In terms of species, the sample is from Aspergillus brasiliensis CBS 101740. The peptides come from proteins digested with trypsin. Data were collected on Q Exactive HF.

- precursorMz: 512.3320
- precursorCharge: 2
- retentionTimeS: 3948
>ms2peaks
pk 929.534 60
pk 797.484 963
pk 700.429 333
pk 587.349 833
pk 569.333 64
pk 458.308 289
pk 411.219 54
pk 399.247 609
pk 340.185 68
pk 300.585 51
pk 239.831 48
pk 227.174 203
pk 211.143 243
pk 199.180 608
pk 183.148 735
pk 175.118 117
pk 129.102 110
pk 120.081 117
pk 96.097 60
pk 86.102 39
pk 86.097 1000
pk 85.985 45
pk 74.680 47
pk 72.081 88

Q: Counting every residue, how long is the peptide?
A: It has 9 residues.

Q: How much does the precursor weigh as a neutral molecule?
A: By the relation M = (m/z − 1.00728) × 2, M is 1022.649 Da.

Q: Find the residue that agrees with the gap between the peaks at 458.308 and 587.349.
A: The distance between the peaks is 129.041, which fits the residue mass of glutamate (E), 129.043.

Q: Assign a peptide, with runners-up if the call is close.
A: ILPIEAIVR [99%]

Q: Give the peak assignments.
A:
- 175.118: y1
- 458.308: y4
- 587.349: y5
- 700.429: y6
- 797.484: y7
- 399.247: y7++
- 227.174: b2
- 569.333: y5-H2O
- 199.180: a2
- 183.148: int LP-CO
- 211.143: int LP
- 340.185: int PIE
- 411.219: int PIEA
- 72.081: immonium V
- 86.097: immonium L/I

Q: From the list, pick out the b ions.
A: b2.

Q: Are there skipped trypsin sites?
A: There are none.

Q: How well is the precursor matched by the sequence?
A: The deviation from the calculated m/z of 512.3317 is +0.6 ppm.

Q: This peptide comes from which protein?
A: Phosphoribosylaminoimidazole-succinocarboxamide synthase (ASPBRDRAFT_265564, A0A1L9V399), residues 110 to 118.